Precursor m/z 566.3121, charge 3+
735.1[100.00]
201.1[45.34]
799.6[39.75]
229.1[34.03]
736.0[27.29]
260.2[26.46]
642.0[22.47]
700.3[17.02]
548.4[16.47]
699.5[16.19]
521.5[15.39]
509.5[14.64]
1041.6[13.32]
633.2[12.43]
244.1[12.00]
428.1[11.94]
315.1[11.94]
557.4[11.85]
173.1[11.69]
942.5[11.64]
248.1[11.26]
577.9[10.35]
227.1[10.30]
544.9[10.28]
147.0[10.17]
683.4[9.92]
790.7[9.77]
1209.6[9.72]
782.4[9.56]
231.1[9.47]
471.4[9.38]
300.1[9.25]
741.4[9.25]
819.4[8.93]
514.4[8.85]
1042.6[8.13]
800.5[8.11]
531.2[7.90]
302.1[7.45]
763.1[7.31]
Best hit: VEADQIVVQRPSDLK (prob. 99%)
Modifications: none | Precursor mass error: -0.6 ppm | Bonds covered: 9 of 14 | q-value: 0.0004 | Observed mass: 1695.914 Da
Fragment assignments: 147.0 -> y1; 201.1 -> a2; 229.1 -> b2; 260.2 -> y2; 300.1 -> b3; 315.1 -> y8 3+; 521.5 -> y9 2+; 577.9 -> y10 2+; 642.0 -> y11 2+; 699.5 -> y12 2+; 735.1 -> y13 2+; 790.7 -> y14-H2O 2+; 799.6 -> y14 2+; 942.5 -> y8; 1041.6 -> y9; 1042.6 -> y9 13C

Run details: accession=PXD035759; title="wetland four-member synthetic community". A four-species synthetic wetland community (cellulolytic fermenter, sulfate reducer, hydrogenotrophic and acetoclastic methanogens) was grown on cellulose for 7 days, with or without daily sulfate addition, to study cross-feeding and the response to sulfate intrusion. Experimental condition: organism: Ruminiclostridium cellulolyticum + Desulfovibrio vulgaris + Methanospirillum hungatei + Methanosaeta concilii; strain: H10 + Hildenborough + JF-1 + GP6; material: cells (quad-culture cell pellet); medium: modified VM medium with 10 g/L cellulose. Enzymatic digestion was performed using trypsin. Tandem mass spectra were obtained on LTQ Orbitrap Elite by means of HCD fragmentation. Fragment tolerance: 0.5 m/z.